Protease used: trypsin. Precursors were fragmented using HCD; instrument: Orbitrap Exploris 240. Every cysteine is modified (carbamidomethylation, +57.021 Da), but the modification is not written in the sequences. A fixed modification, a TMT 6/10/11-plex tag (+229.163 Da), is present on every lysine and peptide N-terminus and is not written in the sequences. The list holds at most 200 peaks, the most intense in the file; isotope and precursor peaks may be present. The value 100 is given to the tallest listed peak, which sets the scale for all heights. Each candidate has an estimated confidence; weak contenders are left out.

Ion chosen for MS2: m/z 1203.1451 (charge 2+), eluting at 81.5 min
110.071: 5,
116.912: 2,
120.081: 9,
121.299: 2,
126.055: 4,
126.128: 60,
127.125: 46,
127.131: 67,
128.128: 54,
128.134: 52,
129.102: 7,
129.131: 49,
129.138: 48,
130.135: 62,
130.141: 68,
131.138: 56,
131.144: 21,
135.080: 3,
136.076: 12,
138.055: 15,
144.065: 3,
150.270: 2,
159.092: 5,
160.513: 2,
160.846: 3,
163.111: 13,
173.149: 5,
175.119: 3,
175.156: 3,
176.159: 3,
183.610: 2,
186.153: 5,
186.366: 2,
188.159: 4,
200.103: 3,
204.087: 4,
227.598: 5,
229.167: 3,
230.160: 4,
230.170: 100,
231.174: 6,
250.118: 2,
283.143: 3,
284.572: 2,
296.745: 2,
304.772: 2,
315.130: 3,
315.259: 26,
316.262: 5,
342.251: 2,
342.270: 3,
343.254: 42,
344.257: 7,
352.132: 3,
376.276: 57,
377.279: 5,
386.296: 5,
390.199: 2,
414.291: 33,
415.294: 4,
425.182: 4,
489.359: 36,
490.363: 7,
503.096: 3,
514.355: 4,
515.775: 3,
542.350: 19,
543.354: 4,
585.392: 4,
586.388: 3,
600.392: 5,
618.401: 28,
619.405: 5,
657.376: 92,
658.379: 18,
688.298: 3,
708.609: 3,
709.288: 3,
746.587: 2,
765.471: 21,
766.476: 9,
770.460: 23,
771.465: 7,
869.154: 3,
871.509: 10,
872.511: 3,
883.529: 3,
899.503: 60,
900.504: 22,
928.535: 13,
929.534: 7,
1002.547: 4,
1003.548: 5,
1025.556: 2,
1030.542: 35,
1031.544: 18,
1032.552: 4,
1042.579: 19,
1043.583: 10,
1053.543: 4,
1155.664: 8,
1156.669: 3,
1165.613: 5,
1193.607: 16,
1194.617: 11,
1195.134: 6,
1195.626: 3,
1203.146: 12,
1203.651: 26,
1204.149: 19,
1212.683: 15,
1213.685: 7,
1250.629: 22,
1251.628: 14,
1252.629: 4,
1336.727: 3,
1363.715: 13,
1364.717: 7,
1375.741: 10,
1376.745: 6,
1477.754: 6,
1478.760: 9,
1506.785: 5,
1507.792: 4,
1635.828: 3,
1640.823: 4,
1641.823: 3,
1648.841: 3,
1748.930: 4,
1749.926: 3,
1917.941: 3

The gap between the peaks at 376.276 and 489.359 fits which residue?
Subtraction gives 113.083, which matches the residue mass of leucine or isoleucine (L/I) (113.084).

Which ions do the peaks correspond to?
120.081 Imm-F | 126.128 reporter | 127.125 reporter | 127.131 reporter | 128.128 reporter | 128.134 reporter | 129.131 reporter | 129.138 reporter | 130.135 reporter | 130.141 reporter | 131.138 reporter | 131.144 reporter | 136.076 Imm-Y | 200.103 internal AQ | 230.170 intact tag | 231.174 intact tag+i | 315.130 internal AQD | 315.259 a(1) | 316.262 a(1)+i | 343.254 b(1) | 344.257 b(1)+i | 352.132 internal MYG | 376.276 y(1) | 377.279 y(1)+i | 386.296 a(2) | 414.291 b(2) | 415.294 b(2)+i | 425.182 internal NYF | 489.359 y(2) | 490.363 y(2)+i | 514.355 a(3) | 542.350 b(3) | 543.354 b(3)+i | 600.392 y(3)-H2O | 618.401 y(3) | 619.405 y(3)+i | 657.376 b(4) | 658.379 b(4)+i | 765.471 y(4) | 766.476 y(4)+i | 770.460 b(5) | 771.465 b(5)+i | 871.509 a(6) | 872.511 a(6)+i | 899.503 b(6) | 900.504 b(6)+i | 928.535 y(5) | 929.534 y(5)+i | 1002.547 a(7) | 1003.548 a(7)+i | 1025.556 y(6)-NH3 | 1030.542 b(7) | 1031.544 b(7)+i | 1032.552 b(7)+2i | 1042.579 y(6) | 1043.583 y(6)+i | 1155.664 y(7) | 1156.669 y(7)+i | 1165.613 a(8) | 1193.607 b(8) | 1194.617 b(8)+i | 1195.626 b(8)+2i | 1203.146 precursor²⁺ | 1203.651 precursor²⁺+i | 1204.149 precursor²⁺+2i | 1212.683 y(8) | 1213.685 y(8)+i | 1250.629 b(9) | 1251.628 b(9)+i | 1252.629 b(9)+2i | 1363.715 b(10) | 1364.717 b(10)+i | 1375.741 y(9) | 1376.745 y(9)+i | 1477.754 b(11) | 1478.760 b(11)+i | 1506.785 y(10) | 1507.792 y(10)+i | 1635.828 y(11) | 1640.823 b(12) | 1641.823 b(12)+i

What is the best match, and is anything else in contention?
IAQDLEMYGINYFEIK 99%